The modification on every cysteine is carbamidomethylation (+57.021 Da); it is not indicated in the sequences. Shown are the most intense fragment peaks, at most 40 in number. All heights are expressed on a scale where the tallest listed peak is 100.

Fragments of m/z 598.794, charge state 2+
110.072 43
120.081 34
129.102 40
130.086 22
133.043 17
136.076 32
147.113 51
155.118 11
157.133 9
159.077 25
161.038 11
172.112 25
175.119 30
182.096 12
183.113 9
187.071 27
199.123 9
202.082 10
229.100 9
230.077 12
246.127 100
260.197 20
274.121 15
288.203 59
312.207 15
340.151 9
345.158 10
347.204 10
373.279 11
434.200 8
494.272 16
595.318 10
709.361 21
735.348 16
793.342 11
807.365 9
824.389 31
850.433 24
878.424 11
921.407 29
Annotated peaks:
mz,ion
120.081,imm F
129.102,y1-H2O
130.086,y1-NH3
147.113,y1
202.082,a2
230.077,b2
Top candidate: NDFSALATTEK (60%); MKRTM(ox)EGAEK (10%)
The fragments do not clearly separate these candidates.
Precursor neutral mass: 1195.573 Da

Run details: Taxonomy: Neurospora crassa. The sample: strain: FGSC 2489; genotype: wild type; medium: Vogel's salts, pre-grown on 2% sucrose; treatment: glucomannodextrins; dose: 2 mM; time: 2 minute. Proteins were proteolysed with trypsin. For these measurements the instrument was Q Exactive.